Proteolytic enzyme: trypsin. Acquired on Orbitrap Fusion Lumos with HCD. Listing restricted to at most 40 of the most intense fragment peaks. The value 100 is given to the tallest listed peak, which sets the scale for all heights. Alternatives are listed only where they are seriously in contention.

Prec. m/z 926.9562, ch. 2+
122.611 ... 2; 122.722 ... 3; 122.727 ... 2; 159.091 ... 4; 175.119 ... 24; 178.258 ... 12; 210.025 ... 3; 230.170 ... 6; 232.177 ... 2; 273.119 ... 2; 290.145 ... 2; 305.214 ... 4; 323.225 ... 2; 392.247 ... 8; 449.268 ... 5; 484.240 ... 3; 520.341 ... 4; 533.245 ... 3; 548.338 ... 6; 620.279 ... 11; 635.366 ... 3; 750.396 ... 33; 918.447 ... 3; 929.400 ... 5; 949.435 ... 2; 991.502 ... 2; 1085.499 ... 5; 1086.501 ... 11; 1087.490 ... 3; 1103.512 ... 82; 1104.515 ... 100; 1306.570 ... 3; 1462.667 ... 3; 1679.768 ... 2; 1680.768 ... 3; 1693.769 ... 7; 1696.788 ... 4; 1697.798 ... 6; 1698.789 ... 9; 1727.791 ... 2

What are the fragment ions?
175.119 [y1 +R], 290.145 [y2 +D], 533.245 [y4 +GW], 620.279 [y5 +S], 949.435 [y8 +SLE], 1103.512 [y10 +PG], 392.247 [b1 +[TMTpro]-S], 449.268 [b2 +G], 548.338 [b3 +V], 635.366 [b4 +S], 750.396 [b5 +D], 991.502 [b8 +PGS], 273.119 [y2-NH3], 1085.499 [y10-H2O], 520.341 [a3], 918.447 [p-NH3 2+], 484.240 [int. PGSLE], 159.091 [imm. W], 305.214 [tag ion], 1104.515 [y10 iso1]

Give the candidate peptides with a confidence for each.
[TMTpro]-SGVSDPGSLESGWDR (0.99)

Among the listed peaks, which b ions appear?
b1, b2, b3, b4, b5 and b8.

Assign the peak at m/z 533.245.
The m/z 533.245 peak is y4, meaning the last 4 residues (GWDR), charge 1+.

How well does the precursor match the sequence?
Computed m/z 926.9535, giving +3.0 ppm error.

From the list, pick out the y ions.
y1, y2, y4, y5, y8 and y10.